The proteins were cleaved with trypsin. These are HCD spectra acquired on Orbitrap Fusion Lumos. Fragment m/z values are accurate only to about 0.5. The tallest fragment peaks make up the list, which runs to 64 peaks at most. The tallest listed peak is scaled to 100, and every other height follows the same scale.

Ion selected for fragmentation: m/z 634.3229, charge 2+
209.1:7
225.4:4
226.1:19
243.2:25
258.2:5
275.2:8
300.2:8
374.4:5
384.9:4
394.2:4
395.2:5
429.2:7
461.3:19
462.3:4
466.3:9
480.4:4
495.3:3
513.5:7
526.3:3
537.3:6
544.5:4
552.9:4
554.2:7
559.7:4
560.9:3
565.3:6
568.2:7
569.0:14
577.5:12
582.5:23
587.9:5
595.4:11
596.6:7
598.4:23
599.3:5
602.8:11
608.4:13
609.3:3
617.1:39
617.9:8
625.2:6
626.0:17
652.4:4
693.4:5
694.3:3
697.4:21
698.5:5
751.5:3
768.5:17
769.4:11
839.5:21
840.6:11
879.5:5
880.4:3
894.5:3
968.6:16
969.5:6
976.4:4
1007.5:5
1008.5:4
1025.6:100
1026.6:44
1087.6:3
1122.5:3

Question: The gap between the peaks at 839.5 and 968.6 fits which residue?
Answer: Between the peaks lies a gap of 129.1, matching glutamate (E), for which the residue mass is 129.0.

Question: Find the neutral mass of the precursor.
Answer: By the relation M = (m/z − 1.00728) × 2, M is 1266.631 Da.

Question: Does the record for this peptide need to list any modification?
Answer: No, none.

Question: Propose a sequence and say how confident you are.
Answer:
1) NQGEAAVHSVQK	99%

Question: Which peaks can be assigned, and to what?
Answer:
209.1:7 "unknown"
225.4:4 "unknown"
226.1:19 "b2-NH3"
243.2:25 "b2"
258.2:5 "y2-NH3"
275.2:8 "y2"
300.2:8 "b3"
374.4:5 "y3"
384.9:4 "y7 2+"
394.2:4 "unknown"
395.2:5 "unknown"
429.2:7 "b4"
461.3:19 "y4"
462.3:4 "y4 M+1"
466.3:9 "unknown"
480.4:4 "unknown"
495.3:3 "unknown"
513.5:7 "y10 2+"
526.3:3 "unknown"
537.3:6 "unknown"
544.5:4 "unknown"
552.9:4 "unknown"
554.2:7 "b6-NH3"
559.7:4 "unknown"
560.9:3 "unknown"
565.3:6 "unknown"
568.2:7 "unknown"
569.0:14 "unknown"
577.5:12 "y11 2+"
582.5:23 "unknown"
587.9:5 "unknown"
595.4:11 "unknown"
596.6:7 "unknown"
598.4:23 "y5"
599.3:5 "y5 M+1"
602.8:11 "unknown"
608.4:13 "unknown"
609.3:3 "unknown"
617.1:39 "unknown"
617.9:8 "unknown"
625.2:6 "unknown"
626.0:17 "unknown"
652.4:4 "b7-H2O"
693.4:5 "unknown"
694.3:3 "unknown"
697.4:21 "y6"
698.5:5 "y6 M+1"
751.5:3 "y7-NH3"
768.5:17 "y7"
769.4:11 "unknown"
839.5:21 "y8"
840.6:11 "y8 M+1"
879.5:5 "unknown"
880.4:3 "unknown"
894.5:3 "b9"
968.6:16 "y9"
969.5:6 "y9 M+1"
976.4:4 "unknown"
1007.5:5 "y10-H2O"
1008.5:4 "unknown"
1025.6:100 "y10"
1026.6:44 "y10 M+1"
1087.6:3 "unknown"
1122.5:3 "unknown"

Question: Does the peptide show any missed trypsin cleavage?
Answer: Missed cleavages: none.

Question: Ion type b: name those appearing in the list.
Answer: b2, b3, b4 and b9.

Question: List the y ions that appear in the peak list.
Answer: y2, y3, y4, y5, y6, y7, y8, y9, y10 and y11.

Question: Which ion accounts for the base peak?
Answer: The annotation at m/z 1025.6 is y10, which stands for the last 10 residues (GEAAVHSVQK), charge 1+.